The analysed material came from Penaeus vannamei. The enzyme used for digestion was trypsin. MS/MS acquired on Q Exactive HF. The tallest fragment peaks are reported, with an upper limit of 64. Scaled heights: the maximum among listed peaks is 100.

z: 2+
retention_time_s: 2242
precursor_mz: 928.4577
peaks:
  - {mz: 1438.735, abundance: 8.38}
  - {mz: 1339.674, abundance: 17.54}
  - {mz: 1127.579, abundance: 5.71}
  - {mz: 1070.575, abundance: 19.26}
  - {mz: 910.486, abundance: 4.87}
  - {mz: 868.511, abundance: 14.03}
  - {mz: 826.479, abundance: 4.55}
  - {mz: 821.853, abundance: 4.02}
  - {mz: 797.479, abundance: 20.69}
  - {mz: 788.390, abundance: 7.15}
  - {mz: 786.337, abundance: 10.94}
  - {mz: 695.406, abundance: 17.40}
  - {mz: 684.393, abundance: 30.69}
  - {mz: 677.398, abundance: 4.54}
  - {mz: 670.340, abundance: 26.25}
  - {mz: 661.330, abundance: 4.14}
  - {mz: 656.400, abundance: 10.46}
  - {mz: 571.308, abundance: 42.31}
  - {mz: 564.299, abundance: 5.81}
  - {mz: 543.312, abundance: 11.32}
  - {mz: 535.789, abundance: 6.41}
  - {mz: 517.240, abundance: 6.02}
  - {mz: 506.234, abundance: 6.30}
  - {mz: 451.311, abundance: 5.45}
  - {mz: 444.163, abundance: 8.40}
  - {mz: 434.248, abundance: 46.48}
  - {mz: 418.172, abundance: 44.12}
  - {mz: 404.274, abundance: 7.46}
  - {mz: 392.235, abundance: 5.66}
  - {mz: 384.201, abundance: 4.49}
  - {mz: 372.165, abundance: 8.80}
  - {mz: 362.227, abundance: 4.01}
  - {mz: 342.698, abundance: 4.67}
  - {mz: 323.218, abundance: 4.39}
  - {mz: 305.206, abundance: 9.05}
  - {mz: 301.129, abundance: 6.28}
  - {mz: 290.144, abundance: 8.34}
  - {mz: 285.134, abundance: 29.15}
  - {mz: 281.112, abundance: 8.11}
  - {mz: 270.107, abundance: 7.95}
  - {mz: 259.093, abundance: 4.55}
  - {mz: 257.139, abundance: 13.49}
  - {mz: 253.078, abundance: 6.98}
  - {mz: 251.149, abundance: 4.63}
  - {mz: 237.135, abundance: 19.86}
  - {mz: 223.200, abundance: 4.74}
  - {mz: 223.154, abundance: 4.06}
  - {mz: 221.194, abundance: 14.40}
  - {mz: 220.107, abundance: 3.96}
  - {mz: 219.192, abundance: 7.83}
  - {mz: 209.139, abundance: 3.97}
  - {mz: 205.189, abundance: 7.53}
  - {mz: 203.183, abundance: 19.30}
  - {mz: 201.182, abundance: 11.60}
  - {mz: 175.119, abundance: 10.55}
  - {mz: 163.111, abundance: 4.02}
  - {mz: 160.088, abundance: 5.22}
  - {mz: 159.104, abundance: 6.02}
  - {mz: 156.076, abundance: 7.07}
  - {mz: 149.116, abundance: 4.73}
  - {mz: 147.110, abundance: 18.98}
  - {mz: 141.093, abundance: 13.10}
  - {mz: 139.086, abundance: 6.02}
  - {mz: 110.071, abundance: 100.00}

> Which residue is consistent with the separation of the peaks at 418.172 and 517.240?
For a gap of 99.068, the match is valine (V), with residue mass 99.068.

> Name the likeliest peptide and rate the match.
[+304.2054]-EHIIASDGPDVHFD
Confidence: 99%

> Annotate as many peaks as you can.
- 110.071: imm H
- 434.248: b1
- 418.172: y3
- 571.308: b2
- 684.393: b3
- 285.134: internal-HF
- 670.340: b10++
- 797.479: b4
- 237.135: internal-VH
- 1070.575: b7
- 1339.674: b10
- 868.511: b5
- 257.139: internal-HF-CO
- 543.312: a2
- 786.337: y7
- 656.400: a3
- 1438.735: b11
- 281.112: y2
- 270.107: internal-DGP
- 788.390: b12++
- 535.789: b7++
- 517.240: y4
- 564.299: b8++
- 1127.579: b8
- 251.149: internal-HI
- 384.201: internal-VHF
- 661.330: b10-H2O++
- 223.154: internal-HI-CO
- 209.139: internal-VH-CO